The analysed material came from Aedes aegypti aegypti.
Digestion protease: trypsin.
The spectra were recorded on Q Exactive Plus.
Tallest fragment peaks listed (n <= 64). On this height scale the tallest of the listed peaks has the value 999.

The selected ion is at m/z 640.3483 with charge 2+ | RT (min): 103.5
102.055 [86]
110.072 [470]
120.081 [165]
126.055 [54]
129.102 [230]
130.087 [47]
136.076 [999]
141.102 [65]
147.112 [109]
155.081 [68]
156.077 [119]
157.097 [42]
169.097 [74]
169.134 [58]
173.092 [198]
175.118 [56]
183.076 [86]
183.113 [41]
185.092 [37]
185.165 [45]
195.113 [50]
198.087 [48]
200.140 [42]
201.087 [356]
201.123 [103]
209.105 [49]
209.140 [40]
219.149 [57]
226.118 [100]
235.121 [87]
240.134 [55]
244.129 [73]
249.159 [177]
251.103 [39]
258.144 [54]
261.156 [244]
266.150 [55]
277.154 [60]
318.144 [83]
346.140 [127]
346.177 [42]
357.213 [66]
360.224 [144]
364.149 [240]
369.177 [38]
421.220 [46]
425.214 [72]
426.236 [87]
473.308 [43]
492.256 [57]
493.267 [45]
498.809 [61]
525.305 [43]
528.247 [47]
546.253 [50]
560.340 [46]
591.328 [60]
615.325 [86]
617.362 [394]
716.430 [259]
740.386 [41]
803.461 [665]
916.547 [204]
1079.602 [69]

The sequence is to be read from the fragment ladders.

The neutral mass calculated from the precursor m/z 640.3483 and charge 2+ is 1278.682 Da.

y series, C-terminal residue first, counted from water plus a proton (19.018):
y1 147.112: +128.094 = K
y2 261.156: +114.044 = N
y3 360.224: +99.068 = V
y4 473.308: +113.084 = L/I
y5 560.340: +87.032 = S
y6 617.362: +57.022 = G
y7 716.430: +99.068 = V
y8 803.461: +87.031 = S
y9 916.547: +113.086 = L/I
y10 1079.602: +163.055 = Y
Taking the last y ion from MH+ leaves 200.09 = perhaps A + E (order unknown)

b ladder as read from the N-terminus, with a proton (1.007) as the base:
b2 201.087: +200.080 = perhaps A + E (order unknown)
b3 364.149: +163.062 = Y

The steps fix [200.080]YLSVGSLVNK, where a mass stands for residues that they leave open. L stands for leucine or isoleucine, which have the same mass.

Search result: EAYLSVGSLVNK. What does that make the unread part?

The gap of 200.080 is EA, calculated 200.080.
Peptide mass: 1278.682 Da (calculated).

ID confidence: almost certain
Peak assignments: 102.055 is a1, 129.102 is y1-H2O, 130.087 is y1-NH3, 136.076 is imm(Y), 147.112 is y1, 157.097 is internal VG, 173.092 is a2, 183.076 is b2-H2O, 183.113 is internal LS-H2O, 201.087 is b2, 201.123 is internal LS, 240.134 is internal GSL-H2O, 244.129 is y2-NH3, 249.159 is internal YL-CO, 258.144 is internal GSL, 261.156 is y2, 277.154 is internal YL, 346.140 is b3-H2O, 357.213 is internal LSVG, 360.224 is y3, 364.149 is b3, 473.308 is y4, 546.253 is b5-H2O, 560.340 is y5, 617.362 is y6, 716.430 is y7, 803.461 is y8, 916.547 is y9, 1079.602 is y10